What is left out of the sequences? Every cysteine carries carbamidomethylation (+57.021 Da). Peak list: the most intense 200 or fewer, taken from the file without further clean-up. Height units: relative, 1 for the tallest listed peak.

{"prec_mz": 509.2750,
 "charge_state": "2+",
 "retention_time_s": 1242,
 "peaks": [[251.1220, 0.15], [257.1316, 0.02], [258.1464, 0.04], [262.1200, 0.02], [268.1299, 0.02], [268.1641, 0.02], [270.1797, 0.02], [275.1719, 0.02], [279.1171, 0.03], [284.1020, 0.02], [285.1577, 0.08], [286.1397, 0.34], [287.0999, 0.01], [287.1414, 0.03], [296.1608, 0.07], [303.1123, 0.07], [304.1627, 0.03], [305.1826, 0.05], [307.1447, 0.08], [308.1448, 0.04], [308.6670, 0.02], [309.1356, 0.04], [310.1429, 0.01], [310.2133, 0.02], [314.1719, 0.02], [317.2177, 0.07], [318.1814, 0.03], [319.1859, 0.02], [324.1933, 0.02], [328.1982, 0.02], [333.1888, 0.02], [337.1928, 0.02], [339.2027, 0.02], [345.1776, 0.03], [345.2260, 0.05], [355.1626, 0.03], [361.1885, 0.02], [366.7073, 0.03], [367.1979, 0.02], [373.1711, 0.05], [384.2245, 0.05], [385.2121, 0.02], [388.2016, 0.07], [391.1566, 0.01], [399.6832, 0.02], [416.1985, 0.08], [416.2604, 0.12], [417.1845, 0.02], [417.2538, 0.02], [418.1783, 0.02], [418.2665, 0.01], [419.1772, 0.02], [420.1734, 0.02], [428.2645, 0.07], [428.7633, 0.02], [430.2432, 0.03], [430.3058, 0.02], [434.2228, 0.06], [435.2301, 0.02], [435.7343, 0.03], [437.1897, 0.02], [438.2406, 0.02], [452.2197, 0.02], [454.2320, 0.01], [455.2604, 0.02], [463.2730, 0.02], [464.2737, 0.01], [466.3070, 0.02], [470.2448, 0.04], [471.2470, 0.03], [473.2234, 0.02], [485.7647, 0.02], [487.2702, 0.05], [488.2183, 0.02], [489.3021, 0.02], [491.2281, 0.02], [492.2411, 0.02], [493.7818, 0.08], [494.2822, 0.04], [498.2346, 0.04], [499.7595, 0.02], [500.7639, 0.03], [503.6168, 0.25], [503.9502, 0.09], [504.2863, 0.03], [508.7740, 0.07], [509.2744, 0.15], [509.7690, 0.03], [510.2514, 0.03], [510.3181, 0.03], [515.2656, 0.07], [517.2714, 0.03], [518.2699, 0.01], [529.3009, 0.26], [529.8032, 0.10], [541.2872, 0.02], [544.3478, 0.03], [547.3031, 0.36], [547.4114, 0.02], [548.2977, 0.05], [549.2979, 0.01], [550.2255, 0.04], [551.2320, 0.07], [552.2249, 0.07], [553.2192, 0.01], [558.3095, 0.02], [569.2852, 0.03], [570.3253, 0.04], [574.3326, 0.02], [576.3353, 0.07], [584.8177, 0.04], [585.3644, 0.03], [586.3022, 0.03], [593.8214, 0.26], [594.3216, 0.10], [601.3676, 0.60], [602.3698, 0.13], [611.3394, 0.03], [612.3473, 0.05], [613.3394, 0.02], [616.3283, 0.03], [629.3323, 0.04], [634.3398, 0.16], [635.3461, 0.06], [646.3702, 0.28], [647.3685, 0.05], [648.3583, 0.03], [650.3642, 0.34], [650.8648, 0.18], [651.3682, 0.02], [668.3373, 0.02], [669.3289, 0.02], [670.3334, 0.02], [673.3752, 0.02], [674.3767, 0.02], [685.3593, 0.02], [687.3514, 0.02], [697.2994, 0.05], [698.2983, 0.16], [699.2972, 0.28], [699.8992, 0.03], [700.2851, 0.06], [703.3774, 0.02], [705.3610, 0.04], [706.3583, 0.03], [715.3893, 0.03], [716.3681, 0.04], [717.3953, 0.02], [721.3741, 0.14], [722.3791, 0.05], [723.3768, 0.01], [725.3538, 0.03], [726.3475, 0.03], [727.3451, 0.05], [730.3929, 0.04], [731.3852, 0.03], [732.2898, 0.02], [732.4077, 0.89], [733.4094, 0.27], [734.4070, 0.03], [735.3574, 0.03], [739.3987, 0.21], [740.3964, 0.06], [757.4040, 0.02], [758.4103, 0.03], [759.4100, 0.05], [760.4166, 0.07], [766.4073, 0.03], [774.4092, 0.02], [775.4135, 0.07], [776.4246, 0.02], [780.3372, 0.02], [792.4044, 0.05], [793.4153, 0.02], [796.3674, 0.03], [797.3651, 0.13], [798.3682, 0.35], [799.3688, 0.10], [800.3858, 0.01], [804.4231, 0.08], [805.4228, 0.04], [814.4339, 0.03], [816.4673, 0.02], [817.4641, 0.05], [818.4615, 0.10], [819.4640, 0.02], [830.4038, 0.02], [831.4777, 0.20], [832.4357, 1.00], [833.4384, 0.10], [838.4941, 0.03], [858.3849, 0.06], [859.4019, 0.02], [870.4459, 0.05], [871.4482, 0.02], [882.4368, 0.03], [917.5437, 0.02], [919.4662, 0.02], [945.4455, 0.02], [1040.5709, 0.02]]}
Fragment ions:
- 732.4077: y7+
- 601.3676: y6+
- 286.1397: b3+
- 733.4094: y7+ isotope
- 831.4777: y8+
- 509.2744: precursor++
- 602.3698: y6+ isotope
- 285.1577: int GNL
- 416.1985: int MGNL
- 317.2177: y3+
- 303.1123: int MGN
- 384.2245: int GNLV
- 258.1464: a3+
- 544.3478: y5+
- 500.7639: precursor-NH3++
- 287.1414: b3+ isotope
- 734.4070: y7+ 2nd isotope
- 366.7073: y7++
- 417.1845: b4+
- 268.1299: b3-H2O+
- 430.3058: y4+
Leading candidate: DAVMGNLVAK (near certain, 98%)
Modifications: none
Chemical formula: C43H76N12O14S
Precursor error: +2.9 ppm
Bond coverage: 6 of 9
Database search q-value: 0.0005
Protein: Response regulator FrzZ (frzZ, Q1D4V4)
Probable second peptide in the scan: AFVFNECK (2+, m/z 507.74): y2+ 307.1447, b3+ 318.1814, y4+ 550.2255, y5+ 697.2994, y6+ 796.3674

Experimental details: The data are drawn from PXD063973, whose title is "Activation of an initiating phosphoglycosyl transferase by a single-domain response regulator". This sample is of Myxococcus xanthus DK 1622 origin. Sample details: strain: DK1622 background; material: cells. Digest: trypsin. Fragmentation by HCD; spectra measured on Orbitrap Exploris 480.